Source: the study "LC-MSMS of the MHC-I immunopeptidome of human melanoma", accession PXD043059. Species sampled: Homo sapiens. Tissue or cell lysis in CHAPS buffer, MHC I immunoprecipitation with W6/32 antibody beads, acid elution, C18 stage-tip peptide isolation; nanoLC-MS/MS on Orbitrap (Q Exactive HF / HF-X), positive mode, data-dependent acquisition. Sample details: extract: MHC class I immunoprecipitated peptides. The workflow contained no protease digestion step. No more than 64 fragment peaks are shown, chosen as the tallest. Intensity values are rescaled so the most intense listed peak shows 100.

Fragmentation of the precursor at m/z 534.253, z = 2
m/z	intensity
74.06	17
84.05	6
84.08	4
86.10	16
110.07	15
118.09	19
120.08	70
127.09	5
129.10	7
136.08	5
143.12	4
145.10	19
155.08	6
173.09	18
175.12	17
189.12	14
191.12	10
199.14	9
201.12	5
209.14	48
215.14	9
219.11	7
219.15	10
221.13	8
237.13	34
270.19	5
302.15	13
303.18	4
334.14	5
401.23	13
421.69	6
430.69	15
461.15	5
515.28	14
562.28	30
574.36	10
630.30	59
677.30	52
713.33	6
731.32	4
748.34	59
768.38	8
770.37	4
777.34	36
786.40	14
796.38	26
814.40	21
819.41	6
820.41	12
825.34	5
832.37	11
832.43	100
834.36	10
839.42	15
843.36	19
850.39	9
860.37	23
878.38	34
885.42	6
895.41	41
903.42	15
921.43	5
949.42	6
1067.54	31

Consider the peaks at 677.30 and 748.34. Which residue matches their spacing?
The gap equals 71.04 and corresponds to alanine (A), which has a residue mass of 71.04.

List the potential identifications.
ATFADMQQR
Confidence: high, 99%

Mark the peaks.
74.06 [imm(T)]; 84.05 [imm(Q-NH3)]; 120.08 [imm(F)]; 145.10 [a2]; 155.08 [b2-H2O]; 173.09 [b2]; 175.12 [y1]; 302.15 [b3-H2O]; 303.18 [y2]; 334.14 [internal FAD]; 562.28 [y4]; 677.30 [y5]; 731.32 [y6-NH3]; 748.34 [y6]; 878.38 [y7-NH3]; 895.41 [y7]

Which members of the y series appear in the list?
y1, y2, y4, y5, y6 and y7.

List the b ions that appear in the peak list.
b2.